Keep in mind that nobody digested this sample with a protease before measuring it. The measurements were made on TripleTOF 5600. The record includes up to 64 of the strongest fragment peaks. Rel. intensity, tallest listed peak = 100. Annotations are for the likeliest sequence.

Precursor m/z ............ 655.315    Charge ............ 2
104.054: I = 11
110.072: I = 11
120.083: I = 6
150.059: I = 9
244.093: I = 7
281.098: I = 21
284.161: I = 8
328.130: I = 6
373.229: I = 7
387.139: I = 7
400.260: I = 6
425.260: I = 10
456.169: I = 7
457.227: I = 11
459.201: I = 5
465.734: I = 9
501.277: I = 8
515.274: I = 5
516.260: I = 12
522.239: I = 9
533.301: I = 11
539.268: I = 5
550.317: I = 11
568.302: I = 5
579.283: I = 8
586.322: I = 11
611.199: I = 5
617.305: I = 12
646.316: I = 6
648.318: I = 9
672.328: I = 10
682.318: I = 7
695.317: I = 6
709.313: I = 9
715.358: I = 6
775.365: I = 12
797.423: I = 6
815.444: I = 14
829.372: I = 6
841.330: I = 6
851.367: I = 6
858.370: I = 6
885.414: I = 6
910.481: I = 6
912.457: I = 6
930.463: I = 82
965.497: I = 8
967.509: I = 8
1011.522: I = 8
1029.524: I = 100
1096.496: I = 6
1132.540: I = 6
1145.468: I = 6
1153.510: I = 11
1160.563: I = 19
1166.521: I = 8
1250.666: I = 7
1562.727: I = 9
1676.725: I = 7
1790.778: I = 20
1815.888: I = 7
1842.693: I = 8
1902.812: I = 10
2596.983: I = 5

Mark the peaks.
104.054  imm. M
150.059  y1
244.093  internal-QD
281.098  y2
457.227  b9-NH3^2
465.734  b9^2
515.274  b5
568.302  b6-H2O
586.322  b6
646.316  p-H2O^2
797.423  b8-H2O
815.444  b8
912.457  b9-H2O
930.463  b9
1011.522  b10-H2O
1029.524  b10
1160.563  b11

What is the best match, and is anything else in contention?
#1 KGEISATQDVMM (99%)

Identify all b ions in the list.
b5, b6, b8, b9, b10 and b11.

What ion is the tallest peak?
At m/z 1029.524: b10, corresponding to the first 10 residues (KGEISATQDV), charge 1+.